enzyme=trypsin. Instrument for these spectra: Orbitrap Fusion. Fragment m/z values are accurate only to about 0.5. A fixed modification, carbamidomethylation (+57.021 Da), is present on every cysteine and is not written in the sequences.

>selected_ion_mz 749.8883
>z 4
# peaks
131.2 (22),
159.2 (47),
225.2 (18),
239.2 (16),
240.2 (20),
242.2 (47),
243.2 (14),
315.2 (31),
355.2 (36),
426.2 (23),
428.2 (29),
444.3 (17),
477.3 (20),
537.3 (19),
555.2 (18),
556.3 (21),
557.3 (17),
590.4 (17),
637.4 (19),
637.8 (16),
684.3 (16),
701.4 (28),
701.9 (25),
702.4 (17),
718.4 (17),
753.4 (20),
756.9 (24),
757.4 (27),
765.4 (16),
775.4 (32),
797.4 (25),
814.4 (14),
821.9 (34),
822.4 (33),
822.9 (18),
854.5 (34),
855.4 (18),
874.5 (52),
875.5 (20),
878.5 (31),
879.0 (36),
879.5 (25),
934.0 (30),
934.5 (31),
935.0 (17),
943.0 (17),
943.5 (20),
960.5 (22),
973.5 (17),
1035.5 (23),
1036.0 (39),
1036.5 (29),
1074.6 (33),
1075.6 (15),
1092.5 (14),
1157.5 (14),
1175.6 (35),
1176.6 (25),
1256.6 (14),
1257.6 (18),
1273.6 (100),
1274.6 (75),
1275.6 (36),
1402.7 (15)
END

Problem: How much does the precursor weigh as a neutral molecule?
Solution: Subtract 1.00728 from the m/z and multiply the result by 4: 2995.524 Da.

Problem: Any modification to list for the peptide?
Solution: None.

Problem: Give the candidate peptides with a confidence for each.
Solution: IQENAEELWQLIQKPNAHTYICGLK - confident

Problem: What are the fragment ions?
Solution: y11 = 1273.6; y11 M+1 = 1274.6; b2 or y2-H2O = 242.2; imm W = 159.2; y17(2+) = 1036.0; y15(2+) = 879.0; y14(2+) = 821.9; y7 = 854.5; y12(2+) = 701.4; b7-NH3 or b20-H2O(3+) = 797.4; b5 = 556.3; y4 = 477.3; y6 = 753.4; y11(2+) = 637.4; y7 M+1 = 855.4; b2-NH3 = 225.2; y5 = 590.4; y8-H2O = 973.5; y16(2+) = 943.0; y13(2+) = 765.4; y4(2+) = 239.2; y18(2+) = 1092.5; y21(2+) or y11-NH3 = 1256.6; b7 = 814.4

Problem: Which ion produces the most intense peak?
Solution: The peak at m/z 1273.6 is assigned to y11, which represents the last 11 residues (PNAHTYICGLK), charge 1+.

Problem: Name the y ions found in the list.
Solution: y4, y5, y6, y7, y11, y12, y13, y14, y15, y16, y17 and y18.

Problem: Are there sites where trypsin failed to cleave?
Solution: None present.